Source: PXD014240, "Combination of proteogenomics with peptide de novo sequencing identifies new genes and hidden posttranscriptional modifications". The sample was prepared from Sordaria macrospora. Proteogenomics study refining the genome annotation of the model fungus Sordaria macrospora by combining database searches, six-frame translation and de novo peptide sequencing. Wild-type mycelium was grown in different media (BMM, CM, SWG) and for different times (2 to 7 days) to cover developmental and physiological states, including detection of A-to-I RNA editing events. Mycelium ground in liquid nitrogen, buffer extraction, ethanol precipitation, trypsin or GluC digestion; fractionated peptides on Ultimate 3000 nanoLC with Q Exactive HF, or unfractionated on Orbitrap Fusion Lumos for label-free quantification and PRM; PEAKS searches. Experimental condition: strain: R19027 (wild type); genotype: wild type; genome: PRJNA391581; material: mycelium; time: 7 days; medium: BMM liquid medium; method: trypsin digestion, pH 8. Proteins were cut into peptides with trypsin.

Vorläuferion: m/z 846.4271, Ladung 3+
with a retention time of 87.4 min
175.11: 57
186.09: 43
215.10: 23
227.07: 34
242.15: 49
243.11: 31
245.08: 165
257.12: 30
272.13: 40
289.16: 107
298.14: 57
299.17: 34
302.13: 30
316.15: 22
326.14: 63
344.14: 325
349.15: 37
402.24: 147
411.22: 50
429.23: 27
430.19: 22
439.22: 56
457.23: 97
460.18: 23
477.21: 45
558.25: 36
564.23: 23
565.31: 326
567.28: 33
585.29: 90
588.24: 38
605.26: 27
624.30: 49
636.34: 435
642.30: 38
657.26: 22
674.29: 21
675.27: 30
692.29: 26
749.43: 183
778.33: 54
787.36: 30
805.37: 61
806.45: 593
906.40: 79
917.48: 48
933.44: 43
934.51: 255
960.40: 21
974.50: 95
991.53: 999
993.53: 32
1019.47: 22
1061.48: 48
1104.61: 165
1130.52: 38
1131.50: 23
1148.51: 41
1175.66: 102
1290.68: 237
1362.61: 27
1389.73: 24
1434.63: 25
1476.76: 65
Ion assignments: 991.53 = y9, 806.45 = y7, 636.34 = y5, 565.31 = y4, 344.14 = b3, 934.51 = y8, 1290.68 = y12, 749.43 = y6, 245.08 = b2, 1104.61 = y10, 402.24 = y3, 289.16 = y2, 1175.66 = y11, 457.23 = b4, 974.50 = y9-NH3, 585.29 = b5, 326.14 = b3-H2O, 805.37 = b7, 439.22 = b4-H2O, 624.30 = b6-H2O, 242.15 = int IQ, 1061.48 = b9, 917.48 = y8-NH3, 477.21 = int QGYQ, 933.44 = b8, 186.09 = int QG, 1148.51 = b10, 272.13 = y2-NH3, 1130.52 = b10-H2O, 642.30 = b6, 349.15 = int QGY, 299.17 = int IQG, 227.07 = b2-H2O, 567.28 = b5-H2O, 243.11 = int GQG, 302.13 = int SVD, 257.12 = int QQ, 787.36 = b7-H2O, 1362.61 = b12, 429.23 = a4, 1389.73 = y13, 1131.50 = b10-NH3, 215.10 = int DV, 316.15 = a3, 430.19 = int QSVD
Candidate sequences:
* EDVIQGYQQSVDALGQGLAYINR: high
Formula: C110H173N31O38 | Monoisotopic mass: 2536.2558 Da | Mass error: +1.5 ppm | Explained intensity: 88% | Bonds covered: 20 of 22 | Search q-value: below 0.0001 | Protein's organism: Sordaria macrospora